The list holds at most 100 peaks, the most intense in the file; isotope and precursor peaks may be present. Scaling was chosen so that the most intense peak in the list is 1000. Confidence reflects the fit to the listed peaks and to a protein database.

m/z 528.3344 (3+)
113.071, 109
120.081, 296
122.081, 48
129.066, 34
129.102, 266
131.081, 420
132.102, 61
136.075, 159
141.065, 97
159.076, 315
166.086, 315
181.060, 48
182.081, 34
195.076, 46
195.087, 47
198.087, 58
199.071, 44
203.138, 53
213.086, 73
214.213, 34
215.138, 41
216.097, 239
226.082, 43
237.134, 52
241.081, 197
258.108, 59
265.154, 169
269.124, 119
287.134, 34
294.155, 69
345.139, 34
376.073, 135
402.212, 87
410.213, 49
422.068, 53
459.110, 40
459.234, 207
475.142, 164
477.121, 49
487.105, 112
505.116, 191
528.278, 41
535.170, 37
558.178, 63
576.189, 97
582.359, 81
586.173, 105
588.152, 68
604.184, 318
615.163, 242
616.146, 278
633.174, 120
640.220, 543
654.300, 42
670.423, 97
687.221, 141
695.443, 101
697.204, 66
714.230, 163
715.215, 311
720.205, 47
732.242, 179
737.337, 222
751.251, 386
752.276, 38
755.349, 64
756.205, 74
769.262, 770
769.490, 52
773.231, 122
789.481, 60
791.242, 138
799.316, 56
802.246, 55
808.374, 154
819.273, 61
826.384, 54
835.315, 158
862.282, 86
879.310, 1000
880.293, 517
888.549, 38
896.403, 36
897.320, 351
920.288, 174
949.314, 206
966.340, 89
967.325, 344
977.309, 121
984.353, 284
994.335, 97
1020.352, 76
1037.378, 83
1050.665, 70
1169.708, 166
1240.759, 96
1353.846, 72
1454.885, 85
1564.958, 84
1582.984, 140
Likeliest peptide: KTIAPALVSKKLNVT - highly likely, 90%
Mods: none
Calculated monoisotopic mass: 1581.9818 Da
Precursor mass error: -0.3 ppm
Bonds covered: 6 of 14
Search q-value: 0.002
Annotation: y7 789.48; y8 888.55; y12 1240.76; y13 1353.85; y14 1454.89; b6 582.36; b7 695.44; parent 1582.98

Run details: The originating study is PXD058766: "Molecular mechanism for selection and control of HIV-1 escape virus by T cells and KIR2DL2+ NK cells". The study covers Homo sapiens and Human immunodeficiency virus 1. Sample conditions: strain: CD4.221-C*12:02; material: B lymphoblastoid cells; treatment: HIV-1 NL4-3 infection; genotype: virus wild type; time: 3 days post infection; extract: HLA class I peptides (W6/32 immunoprecipitation); fraction: even fraction pool. The peptides were analyzed without enzymatic digestion. Acquisition instrument: Q Exactive HF.